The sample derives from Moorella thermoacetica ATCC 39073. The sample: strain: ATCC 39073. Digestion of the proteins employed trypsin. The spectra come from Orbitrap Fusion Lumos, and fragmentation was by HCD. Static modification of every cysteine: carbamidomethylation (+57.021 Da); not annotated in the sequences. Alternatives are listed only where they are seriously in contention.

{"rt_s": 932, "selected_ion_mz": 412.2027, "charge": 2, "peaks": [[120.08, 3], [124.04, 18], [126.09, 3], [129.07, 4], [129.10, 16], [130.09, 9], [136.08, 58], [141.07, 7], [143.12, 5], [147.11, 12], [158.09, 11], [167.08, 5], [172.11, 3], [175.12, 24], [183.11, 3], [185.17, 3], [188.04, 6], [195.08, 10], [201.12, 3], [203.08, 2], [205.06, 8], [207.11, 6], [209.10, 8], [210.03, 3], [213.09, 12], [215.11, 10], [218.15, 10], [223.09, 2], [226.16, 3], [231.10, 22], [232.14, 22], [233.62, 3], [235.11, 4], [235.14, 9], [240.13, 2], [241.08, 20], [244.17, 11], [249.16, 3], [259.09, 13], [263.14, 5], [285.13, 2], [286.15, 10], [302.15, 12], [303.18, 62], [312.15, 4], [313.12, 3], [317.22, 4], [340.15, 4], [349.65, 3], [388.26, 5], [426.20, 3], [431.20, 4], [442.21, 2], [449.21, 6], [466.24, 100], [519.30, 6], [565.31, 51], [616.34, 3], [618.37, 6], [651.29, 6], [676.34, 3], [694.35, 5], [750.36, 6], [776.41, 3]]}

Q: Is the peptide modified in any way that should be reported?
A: No, nothing to report.

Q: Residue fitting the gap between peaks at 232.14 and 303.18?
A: Delta = 71.04; match: alanine (A) (residue mass 71.04).

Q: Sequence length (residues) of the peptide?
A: 7 residues long.

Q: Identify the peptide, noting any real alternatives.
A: EEVYAGR
Confidence: confident
Other contenders: -

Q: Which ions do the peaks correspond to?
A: 129.07 [internal-AG]; 136.08 [Y immonium]; 158.09 [y(1)-NH3]; 175.12 [y(1)]; 207.11 [internal-YA-CO]; 215.11 [y(2)-NH3]; 231.10 [a(2)]; 232.14 [y(2)]; 233.62 [y(4)++]; 235.11 [internal-YA]; 235.14 [internal-VY-CO]; 241.08 [b(2)-H2O]; 259.09 [b(2)]; 263.14 [internal-VY]; 286.15 [y(3)-NH3]; 303.18 [y(3)]; 340.15 [b(3)-H2O]; 449.21 [y(4)-NH3]; 466.24 [y(4)]; 565.31 [y(5)]; 676.34 [y(6)-H2O]; 694.35 [y(6)]
Further peaks fit a co-eluting peptide: GM(+15.99)VMAVAK (2+), giving 147.11 [y(1)]; 205.06 [b(2)]; 218.15 [y(2)]; 317.22 [y(3)]; 388.26 [y(4)]; 519.30 [y(5)]; 618.37 [y(6)]